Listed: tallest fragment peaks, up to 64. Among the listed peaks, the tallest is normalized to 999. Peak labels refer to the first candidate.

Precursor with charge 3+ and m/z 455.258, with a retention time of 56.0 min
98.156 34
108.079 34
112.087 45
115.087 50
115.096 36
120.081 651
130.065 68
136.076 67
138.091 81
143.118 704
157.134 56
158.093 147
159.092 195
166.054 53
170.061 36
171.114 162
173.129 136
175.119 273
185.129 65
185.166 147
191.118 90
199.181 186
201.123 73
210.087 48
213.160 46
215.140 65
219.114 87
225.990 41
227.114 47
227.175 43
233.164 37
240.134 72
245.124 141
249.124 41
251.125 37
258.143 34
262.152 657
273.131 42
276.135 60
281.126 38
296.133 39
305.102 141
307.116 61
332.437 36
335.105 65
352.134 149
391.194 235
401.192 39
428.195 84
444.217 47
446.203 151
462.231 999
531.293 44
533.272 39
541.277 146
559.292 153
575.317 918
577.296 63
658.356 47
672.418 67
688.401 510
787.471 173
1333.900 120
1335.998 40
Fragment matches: imm R-17 = 112.087, imm F = 120.081, int(LA-28) = 157.134, y1-17 = 158.093, y1 = 175.119, int(LA) = 185.129, int(IV-28) = 185.166, a2 = 191.118, int(LL-28) = 199.181, int(IV) = 213.160, int(TI) = 215.140, b2 = 219.114, int(LL) = 227.175, y2-17 = 245.124, y2 = 262.152, b3 = 276.135, y3 = 391.194, y4-18 = 444.217, b5-18 = 446.203, y4 = 462.231, b6-18 = 559.292, y5 = 575.317, b6 = 577.296, b7-18 = 658.356, y6 = 688.401, y7 = 787.471
Peptide candidates:
1) FAGSTIVLLAESR	high, 99%
Modifications: none; Chemical formula: C61H102N16O19; Monoisotopic mass: 1362.7507 Da; Backbone bonds with an ion: 9 of 12; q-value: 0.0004; Organism: Sordaria macrospora

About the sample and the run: The sample derives from Sordaria macrospora. The sample: genotype: wild type; medium: SWG medium. Digestion enzyme: trypsin. How were the spectra acquired? On Q Exactive HF, using HCD.